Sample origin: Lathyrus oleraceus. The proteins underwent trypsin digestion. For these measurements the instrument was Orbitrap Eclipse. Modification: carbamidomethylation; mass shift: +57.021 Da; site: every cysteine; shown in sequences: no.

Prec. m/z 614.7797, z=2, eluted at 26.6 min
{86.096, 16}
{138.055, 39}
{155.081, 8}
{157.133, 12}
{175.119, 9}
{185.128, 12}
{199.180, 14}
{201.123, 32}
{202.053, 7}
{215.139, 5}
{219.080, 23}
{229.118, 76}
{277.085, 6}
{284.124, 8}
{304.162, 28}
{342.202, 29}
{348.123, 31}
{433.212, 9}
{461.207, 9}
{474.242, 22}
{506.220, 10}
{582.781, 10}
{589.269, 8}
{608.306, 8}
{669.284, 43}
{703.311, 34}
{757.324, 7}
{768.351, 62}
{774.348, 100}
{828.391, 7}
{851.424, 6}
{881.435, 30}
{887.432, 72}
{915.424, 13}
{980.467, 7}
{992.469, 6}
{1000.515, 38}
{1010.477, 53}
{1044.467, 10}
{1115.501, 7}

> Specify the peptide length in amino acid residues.
A total of 10 residues.

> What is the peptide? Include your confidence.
{"AM[+15.9949]EIVYSDER": "99%"}

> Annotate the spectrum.
768.35  y6
1010.48  y8
669.28  y5
348.12  b3
881.44  y7
304.16  y2
219.08  b2
86.10  imm. L/I
582.78  precursor-64^2
506.22  y4
461.21  b4
175.12  y1
433.21  a4
284.12  b3-64
155.08  b2-64
992.47  y8-18
Likely also present: VEIIANDQGNR/2 at m/z 614.82, with b2 229.12, b3 342.20, y4 474.24, y5 589.27, y6 703.31, y7 774.35, y8 887.43, y9 1000.52